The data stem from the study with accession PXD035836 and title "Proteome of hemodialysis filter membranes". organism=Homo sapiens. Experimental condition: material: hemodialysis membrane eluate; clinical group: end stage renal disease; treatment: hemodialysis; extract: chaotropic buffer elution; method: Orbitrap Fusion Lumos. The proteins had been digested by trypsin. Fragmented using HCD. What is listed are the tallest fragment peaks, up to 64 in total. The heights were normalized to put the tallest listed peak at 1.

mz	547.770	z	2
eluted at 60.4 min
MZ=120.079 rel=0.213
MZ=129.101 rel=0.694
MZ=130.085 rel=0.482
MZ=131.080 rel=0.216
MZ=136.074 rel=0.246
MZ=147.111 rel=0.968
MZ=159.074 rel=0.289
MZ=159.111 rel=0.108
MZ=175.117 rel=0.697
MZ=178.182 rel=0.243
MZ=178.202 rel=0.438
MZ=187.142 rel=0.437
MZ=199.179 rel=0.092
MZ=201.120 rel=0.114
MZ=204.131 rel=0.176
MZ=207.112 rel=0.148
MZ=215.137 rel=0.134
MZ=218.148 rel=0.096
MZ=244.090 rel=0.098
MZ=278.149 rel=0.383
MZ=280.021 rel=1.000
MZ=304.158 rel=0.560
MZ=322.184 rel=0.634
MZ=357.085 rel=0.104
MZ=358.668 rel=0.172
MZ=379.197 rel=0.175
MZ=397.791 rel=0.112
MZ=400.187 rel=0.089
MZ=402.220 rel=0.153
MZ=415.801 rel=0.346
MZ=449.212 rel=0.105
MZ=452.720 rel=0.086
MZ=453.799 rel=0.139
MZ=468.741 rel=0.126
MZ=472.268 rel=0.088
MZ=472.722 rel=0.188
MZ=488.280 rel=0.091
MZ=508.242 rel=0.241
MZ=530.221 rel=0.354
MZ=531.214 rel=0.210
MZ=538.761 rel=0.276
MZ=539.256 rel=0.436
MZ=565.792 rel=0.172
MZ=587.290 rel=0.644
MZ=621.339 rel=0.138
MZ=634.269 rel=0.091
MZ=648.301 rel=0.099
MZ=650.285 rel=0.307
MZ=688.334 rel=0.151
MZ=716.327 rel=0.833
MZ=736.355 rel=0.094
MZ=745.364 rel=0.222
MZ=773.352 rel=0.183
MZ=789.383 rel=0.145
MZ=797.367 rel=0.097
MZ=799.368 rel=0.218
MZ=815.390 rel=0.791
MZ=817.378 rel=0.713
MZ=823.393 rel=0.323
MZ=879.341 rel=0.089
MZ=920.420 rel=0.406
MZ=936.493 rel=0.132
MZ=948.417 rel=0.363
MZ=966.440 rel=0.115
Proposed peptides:
* RALMDETMK, probability 99%
Calculated monoisotopic mass: 1093.5260 Da
Matched intensity: 41%
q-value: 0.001
Taxon: Homo sapiens
Termini: one end was not made by the enzyme
Peaks accounted for: 129.101 = y1-H2O | 130.085 = y1-NH3 | 147.111 = y1 | 278.149 = y2 | 358.668 = b6++ | 379.197 = y3 | 400.187 = b7-H2O++ | 472.268 = b4 | 508.242 = y4 | 538.761 = parent-H2O++ | 539.256 = parent-NH3++ | 587.290 = b5 | 688.334 = a6 | 716.327 = b6 | 789.383 = a7 | 799.368 = b7-H2O | 817.378 = b7 | 920.420 = y8-H2O | 948.417 = b8